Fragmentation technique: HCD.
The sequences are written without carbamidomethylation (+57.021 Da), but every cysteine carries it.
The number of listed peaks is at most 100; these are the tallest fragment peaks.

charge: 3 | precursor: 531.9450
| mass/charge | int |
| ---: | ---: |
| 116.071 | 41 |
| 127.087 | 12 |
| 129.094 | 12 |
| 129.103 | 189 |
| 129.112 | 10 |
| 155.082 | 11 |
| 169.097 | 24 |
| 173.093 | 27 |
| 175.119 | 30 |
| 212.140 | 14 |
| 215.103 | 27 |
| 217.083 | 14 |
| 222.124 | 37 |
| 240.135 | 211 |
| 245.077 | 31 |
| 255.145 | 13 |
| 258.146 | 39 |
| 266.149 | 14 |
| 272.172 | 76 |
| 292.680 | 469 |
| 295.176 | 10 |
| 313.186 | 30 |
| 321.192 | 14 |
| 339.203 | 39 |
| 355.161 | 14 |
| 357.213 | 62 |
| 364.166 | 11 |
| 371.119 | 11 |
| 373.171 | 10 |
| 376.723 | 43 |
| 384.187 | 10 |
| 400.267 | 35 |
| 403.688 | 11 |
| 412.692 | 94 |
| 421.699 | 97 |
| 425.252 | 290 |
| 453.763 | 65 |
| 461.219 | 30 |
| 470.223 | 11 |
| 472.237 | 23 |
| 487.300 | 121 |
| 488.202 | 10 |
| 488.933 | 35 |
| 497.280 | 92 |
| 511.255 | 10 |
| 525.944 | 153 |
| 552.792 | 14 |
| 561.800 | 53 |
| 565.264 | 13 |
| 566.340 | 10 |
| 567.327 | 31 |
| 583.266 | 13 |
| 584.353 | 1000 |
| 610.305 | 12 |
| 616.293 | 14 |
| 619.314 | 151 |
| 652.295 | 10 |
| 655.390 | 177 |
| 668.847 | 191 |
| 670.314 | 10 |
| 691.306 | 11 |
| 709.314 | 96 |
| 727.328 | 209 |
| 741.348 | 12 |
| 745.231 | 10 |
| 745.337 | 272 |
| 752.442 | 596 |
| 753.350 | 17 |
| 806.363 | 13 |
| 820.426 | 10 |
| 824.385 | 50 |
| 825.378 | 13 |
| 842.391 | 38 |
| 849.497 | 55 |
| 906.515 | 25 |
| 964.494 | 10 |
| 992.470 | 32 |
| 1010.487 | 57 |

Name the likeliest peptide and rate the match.
EKVDESGPPAPSKPR
Match confidence: 99%

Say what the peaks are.
175.119 y(1) | 272.172 y(2) | 400.267 y(3) | 487.300 y(4) | 584.353 y(5) | 292.680 y(5)^2+ | 655.390 y(6) | 752.442 y(7) | 376.723 y(7)^2+ | 849.497 y(8) | 425.252 y(8)^2+ | 906.515 y(9) | 453.763 y(9)^2+ | 497.280 y(10)^2+ | 561.800 y(11)^2+ | 619.314 y(12)^2+ | 668.847 y(13)^2+ | 488.933 y(14)^3+ | 258.146 b(2) | 357.213 b(3) | 472.237 b(4) | 745.337 b(7) | 373.171 b(7)^2+ | 842.391 b(8) | 421.699 b(8)^2+ | 470.223 b(9)^2+ | 1010.487 b(10) | 255.145 y(2)-NH3 | 566.340 y(5)-H2O | 567.327 y(5)-NH3 | 552.792 y(11)-H2O^2+ | 610.305 y(12)-H2O^2+ | 240.135 b(2)-H2O | 339.203 b(3)-H2O | 727.328 b(7)-H2O | 364.166 b(7)-H2O^2+ | 824.385 b(8)-H2O | 412.692 b(8)-H2O^2+ | 461.219 b(9)-H2O^2+ | 992.470 b(10)-H2O | 525.944 prec-H2O^3+ | 127.087 int. GP-CO | 155.082 int. GP | 169.097 int. PA | 215.103 int. VD | 217.083 int. ES | 245.077 int. DE | 266.149 int. PPA | 295.176 int. PSK-H2O | 313.186 int. PSK